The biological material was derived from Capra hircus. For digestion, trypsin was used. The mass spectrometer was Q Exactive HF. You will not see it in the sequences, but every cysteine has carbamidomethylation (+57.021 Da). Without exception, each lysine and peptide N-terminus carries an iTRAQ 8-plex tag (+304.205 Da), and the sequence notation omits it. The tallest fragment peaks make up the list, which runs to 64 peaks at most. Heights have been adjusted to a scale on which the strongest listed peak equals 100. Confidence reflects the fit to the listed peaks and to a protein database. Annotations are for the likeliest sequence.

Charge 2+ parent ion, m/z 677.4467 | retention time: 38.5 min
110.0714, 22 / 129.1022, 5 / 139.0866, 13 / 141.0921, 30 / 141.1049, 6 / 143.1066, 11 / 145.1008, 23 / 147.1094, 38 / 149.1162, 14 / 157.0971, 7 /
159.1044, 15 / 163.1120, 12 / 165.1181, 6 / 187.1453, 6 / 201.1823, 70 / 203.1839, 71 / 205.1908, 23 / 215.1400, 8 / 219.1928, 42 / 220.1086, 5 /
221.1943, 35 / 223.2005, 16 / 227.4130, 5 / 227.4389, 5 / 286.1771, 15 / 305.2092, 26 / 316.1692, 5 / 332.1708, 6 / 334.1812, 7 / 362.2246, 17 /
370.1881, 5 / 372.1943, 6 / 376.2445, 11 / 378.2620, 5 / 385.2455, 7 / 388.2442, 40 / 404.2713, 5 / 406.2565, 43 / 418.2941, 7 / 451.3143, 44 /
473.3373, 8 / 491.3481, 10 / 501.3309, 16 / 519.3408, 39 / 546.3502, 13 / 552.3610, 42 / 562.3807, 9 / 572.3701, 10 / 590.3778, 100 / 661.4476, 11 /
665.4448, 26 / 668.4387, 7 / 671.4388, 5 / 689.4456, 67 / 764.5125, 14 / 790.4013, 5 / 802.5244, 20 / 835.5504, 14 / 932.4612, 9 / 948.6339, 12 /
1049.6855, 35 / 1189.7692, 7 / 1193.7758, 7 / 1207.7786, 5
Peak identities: 451.3143 -> y1 +K; 552.3610 -> y2 +T; 665.4448 -> y3 +I; 764.5125 -> y4 +V; 835.5504 -> y5 +A; 948.6339 -> y6 +L; 406.2565 -> b1 +T; 519.3408 -> b2 +L; 590.3778 -> b3 +A; 689.4456 -> b4 +V; 802.5244 -> b5 +I; 501.3309 -> b2-H2O; 572.3701 -> b3-H2O; 671.4388 -> b4-H2O; 378.2620 -> a1; 491.3481 -> a2; 562.3807 -> a3; 661.4476 -> a4; 668.4387 -> precursor-H2O²⁺; 305.2092 -> intact tag
Best candidate: TLAVITK (prob. 0.99)
Mods: only the fixed ones | Formula: C48[13C]14H112N14[15N]2O16 | Calculated monoisotopic mass: 1352.8853 Da | Precursor error: -4.7 ppm | Backbone bonds with an ion: 6 of 6 | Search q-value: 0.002 | Residues the ladder does not order: none